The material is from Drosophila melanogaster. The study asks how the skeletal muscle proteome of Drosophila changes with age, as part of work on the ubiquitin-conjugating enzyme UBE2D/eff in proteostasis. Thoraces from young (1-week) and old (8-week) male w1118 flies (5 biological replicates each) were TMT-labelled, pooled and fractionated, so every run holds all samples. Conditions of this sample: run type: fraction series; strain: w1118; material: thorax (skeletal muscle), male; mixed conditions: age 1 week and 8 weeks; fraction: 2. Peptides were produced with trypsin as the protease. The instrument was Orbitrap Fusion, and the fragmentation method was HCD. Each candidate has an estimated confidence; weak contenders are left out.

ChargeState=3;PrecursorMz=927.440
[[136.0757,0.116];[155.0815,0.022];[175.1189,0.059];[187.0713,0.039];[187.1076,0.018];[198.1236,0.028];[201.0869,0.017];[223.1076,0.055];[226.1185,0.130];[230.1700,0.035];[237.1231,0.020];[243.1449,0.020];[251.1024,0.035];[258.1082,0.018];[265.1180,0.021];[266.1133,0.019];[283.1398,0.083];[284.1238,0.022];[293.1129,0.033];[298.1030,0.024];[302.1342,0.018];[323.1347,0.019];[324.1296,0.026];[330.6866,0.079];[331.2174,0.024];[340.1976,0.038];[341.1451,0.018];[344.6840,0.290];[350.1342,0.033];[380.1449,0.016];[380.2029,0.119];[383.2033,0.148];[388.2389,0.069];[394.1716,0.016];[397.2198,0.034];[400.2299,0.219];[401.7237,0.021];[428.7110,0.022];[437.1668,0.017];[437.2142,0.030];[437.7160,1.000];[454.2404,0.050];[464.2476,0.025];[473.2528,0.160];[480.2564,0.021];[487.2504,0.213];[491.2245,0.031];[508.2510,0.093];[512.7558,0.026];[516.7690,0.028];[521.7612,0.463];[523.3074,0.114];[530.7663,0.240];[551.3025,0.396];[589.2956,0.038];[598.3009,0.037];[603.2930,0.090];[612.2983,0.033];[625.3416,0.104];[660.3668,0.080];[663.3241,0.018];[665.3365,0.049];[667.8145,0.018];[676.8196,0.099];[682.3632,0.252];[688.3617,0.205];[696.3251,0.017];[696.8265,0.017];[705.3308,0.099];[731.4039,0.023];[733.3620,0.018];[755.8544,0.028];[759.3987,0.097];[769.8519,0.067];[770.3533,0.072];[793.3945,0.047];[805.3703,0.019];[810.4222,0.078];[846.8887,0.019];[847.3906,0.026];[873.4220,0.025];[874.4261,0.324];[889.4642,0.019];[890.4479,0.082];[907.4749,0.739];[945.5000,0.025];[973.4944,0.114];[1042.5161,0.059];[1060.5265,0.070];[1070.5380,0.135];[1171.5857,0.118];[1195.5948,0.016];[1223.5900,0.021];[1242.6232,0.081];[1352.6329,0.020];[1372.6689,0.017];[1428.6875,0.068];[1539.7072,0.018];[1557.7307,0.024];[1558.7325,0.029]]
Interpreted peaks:
- y1, 175.12
- y4, 400.23
- y6, 625.34
- y7, 682.36
- y8, 810.42
- y9, 907.47
- y9^2, 454.24
- y10, 1070.54
- y11, 1171.59
- y12, 1242.62
- y14, 1428.69
- y15, 1557.73
- b1, 331.22
- b2, 388.24
- b3, 551.30
- b4, 688.36
- b4^2, 344.68
- b5, 759.40
- b5^2, 380.20
- b6, 874.43
- b6^2, 437.72
- b7, 973.49
- b7^2, 487.25
- b8, 1060.53
- b8^2, 530.77
- b9, 1223.59
- b9^2, 612.30
- b10, 1352.63
- b10^2, 676.82
- b11^2, 705.33
- b12^2, 769.85
- b13^2, 805.37
- y4-NH3, 383.20
- y7-NH3, 665.34
- y8-NH3, 793.39
- y9-NH3, 890.45
- y15-H2O, 1539.71
- b6-H2O^2, 428.71
- b8-H2O, 1042.52
- b8-H2O^2, 521.76
- b9-H2O^2, 603.29
- b10-H2O^2, 667.81
- b11-H2O^2, 696.33
- b14-H2O^2, 846.89
- a3, 523.31
- a4, 660.37
- a5, 731.40
- a7, 945.50
- a9, 1195.59
- internal GP, 155.08
- internal AD, 187.07
- internal VS, 187.11
- internal PQ-CO, 198.12
- internal EA, 201.09
- internal SY-CO, 223.11
- internal PQ, 226.12
- internal TY-CO, 237.12
- internal SY, 251.10
- internal GEA, 258.11
- internal TY, 265.12
- internal PQG, 283.14
- internal DVS-H2O, 284.12
- internal YE, 293.11
- internal DVS, 302.13
- internal HAD, 324.13
- internal YEG, 350.13
- internal SYE, 380.14
- internal SYEG, 437.17
- internal PQGPQ, 508.25
- imm(Y), 136.08
- cleaved tag, 230.17
- b11-H2O^2 M+1, 696.83
- b12^2 M+1, 770.35
- b14-H2O^2 M+1, 847.39
- y15 M+1, 1558.73
Sequence: [TMT6plex]-TGYHADVSYEGEATYPQGPQPGAR (very high)
Theoretical neutral mass: 2779.3041 Da
Share of listed intensity explained: 91%
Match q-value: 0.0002
Protein's organism: Drosophila melanogaster
Measured neutral mass: 2779.298 Da
Stretches of unproven order: P19-Q20, P21-A23